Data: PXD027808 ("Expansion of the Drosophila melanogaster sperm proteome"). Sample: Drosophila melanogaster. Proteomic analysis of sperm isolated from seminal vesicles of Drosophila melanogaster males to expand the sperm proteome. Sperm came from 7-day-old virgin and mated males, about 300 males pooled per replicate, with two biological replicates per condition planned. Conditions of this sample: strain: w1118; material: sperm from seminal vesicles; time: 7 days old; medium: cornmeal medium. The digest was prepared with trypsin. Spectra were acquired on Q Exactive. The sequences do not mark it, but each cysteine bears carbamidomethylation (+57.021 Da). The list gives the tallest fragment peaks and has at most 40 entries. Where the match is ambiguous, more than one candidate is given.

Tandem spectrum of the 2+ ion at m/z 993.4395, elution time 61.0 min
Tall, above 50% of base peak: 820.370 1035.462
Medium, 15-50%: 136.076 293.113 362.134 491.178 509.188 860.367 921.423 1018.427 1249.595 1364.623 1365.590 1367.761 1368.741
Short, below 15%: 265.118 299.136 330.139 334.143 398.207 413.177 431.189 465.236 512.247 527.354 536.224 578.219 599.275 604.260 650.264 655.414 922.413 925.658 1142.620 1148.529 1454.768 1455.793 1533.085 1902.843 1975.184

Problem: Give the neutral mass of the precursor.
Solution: 1984.864 Da, i.e. (m/z − 1.00728) × 2.

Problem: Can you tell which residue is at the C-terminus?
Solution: The residue is arginine (R).

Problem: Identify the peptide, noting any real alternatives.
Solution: ESYEIDTINTGLNNCSR
Chance of being right: 90%
Runners-up: none found

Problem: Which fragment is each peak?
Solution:
y9	1035.46
y7	820.37
imm. Y	136.08
y12	1364.62
b4	509.19
YE internal	293.11
y8	921.42
b4-H2O	491.18
b3-H2O	362.13
y11	1249.60
y9-NH3	1018.43
y5	650.26
y4	536.22
b5-H2O	604.26
YE-CO internal	265.12